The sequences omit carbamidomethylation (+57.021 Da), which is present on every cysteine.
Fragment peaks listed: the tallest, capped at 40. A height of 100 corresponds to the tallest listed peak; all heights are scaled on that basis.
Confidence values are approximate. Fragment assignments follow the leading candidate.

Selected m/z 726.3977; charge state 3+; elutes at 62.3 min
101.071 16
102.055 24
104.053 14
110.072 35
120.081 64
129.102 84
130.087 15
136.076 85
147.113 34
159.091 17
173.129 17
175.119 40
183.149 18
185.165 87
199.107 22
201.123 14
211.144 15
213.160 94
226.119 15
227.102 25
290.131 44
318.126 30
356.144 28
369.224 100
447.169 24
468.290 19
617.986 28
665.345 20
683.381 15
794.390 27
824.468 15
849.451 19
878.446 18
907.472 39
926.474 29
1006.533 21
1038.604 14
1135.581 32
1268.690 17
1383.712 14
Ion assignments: y1 = 175.12 | y3 = 369.22 | y4 = 468.29 | y7 = 824.47 | y9 = 1038.60 | y11 = 1268.69 | y12 = 1383.71 | y16^2 = 926.47 | y16^3 = 617.99 | b2 = 213.16 | a2 = 185.17 | int. PEE = 356.14 | int. DTET = 447.17 | immonium E = 102.06
Peptide matches: {"LVLPEELDTETINNKVPPR": 0.99}
Modified residues: none
Calculated mass: 2176.1739 Da
Precursor mass error: -1.2 ppm
Organism: Homo sapiens
Neutral mass: 2176.171 Da
Residues the ladder does not order: L1-V2, P4-L7, T9-E10, T11-I12, N13-K15

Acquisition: The sample analysed here came from Homo sapiens. Sample details: material: liver tissue; method: LC-MS/MS, Q Exactive HF. Note that fragmentation was by HCD.